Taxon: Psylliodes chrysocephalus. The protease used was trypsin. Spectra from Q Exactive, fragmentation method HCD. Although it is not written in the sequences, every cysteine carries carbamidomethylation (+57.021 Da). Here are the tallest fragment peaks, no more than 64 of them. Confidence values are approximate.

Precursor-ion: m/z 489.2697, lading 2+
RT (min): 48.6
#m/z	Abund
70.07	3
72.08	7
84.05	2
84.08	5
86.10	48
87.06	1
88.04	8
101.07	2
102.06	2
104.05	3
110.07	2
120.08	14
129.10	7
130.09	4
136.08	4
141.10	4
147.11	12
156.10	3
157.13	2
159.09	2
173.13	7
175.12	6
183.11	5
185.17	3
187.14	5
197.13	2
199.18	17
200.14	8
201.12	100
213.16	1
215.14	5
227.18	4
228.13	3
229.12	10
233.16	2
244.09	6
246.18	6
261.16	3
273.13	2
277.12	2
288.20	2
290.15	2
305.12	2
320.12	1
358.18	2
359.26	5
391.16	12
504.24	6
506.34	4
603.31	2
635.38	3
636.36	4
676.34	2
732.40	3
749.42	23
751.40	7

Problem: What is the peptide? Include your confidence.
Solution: DINEFLVK
Estimated confidence: 99%
Competing matches: none found

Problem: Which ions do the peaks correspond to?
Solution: immonium V 72.08, immonium E-H2O 84.05, immonium K-NH3 84.08, immonium L/I 86.10, immonium N 87.06, a_1 88.04, immonium E 102.06, immonium F 120.08, y_1-H2O 129.10, y_1-NH3 130.09, y_1 147.11, LV-CO internal 185.17, IN-CO internal 200.14, a_2 201.12, LV internal 213.16, IN internal 228.13, b_2 229.12, FL-CO internal 233.16, NE internal 244.09, y_2 246.18, FL internal 261.16, EF internal 277.12, y_3 359.26, NEF internal 391.16, INEF internal 504.24, y_4 506.34, y_6-NH3 732.40, y_6 749.42

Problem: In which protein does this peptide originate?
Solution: 5-oxoprolinase (PSYICH_LOCUS11104, A0A9P0D7I7), residues 441 to 448.

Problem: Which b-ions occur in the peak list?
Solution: b2.

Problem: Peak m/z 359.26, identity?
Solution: m/z 359.26 is labelled y_3, which refers to the last 3 residues (LVK), charge 1+.